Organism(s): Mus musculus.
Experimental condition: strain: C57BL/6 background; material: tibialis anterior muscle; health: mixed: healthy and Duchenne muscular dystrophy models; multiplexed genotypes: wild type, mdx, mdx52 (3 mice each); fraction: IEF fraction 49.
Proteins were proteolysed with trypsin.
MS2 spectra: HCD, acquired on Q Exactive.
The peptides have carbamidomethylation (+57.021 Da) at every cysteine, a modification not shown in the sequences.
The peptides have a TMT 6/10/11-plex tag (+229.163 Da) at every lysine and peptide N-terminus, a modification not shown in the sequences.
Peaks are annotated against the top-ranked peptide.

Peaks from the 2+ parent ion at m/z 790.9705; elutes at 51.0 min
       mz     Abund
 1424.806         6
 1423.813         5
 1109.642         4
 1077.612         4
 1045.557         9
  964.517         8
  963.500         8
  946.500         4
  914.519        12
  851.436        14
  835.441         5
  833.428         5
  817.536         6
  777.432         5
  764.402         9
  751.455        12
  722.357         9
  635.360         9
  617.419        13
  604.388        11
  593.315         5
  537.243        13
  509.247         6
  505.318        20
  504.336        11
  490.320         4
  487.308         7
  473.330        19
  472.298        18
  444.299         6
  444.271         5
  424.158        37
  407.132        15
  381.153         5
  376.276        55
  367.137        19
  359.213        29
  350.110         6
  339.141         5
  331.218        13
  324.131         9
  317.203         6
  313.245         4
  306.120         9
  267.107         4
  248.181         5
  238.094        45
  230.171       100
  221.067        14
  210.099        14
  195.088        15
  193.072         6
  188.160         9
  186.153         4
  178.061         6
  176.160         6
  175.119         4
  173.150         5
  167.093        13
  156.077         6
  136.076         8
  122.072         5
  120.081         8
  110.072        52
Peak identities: y1+ at 376.276 | y2+ at 504.336 | y3+ at 617.419 | y5+ at 817.536 | y7+ at 1109.642 | b1+ at 359.213 | b2+ at 472.298 | b3+ at 635.360 | b4+ at 764.402 | b5+ at 851.436 | b6+ at 964.517 | b7+ at 1077.612 | y2-NH3+ at 487.308 | b5-H2O+ at 833.428 | b6-H2O+ at 946.500 | a1+ at 331.218 | a2+ at 444.299 | imm(Y) at 136.076 | whole tag at 230.171
Peptide: ELYESILQK
Certainty: 0.99
Formula: C67[13C]8H123N13[15N]2O21
Monoisotopic mass: 1579.9227 Da
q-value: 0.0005
From protein: Phosphatidate cytidylyltransferase, mitochondrial (Tamm41, Q3TUH1)
Protein's organism: Mus musculus
Order taken from the database: none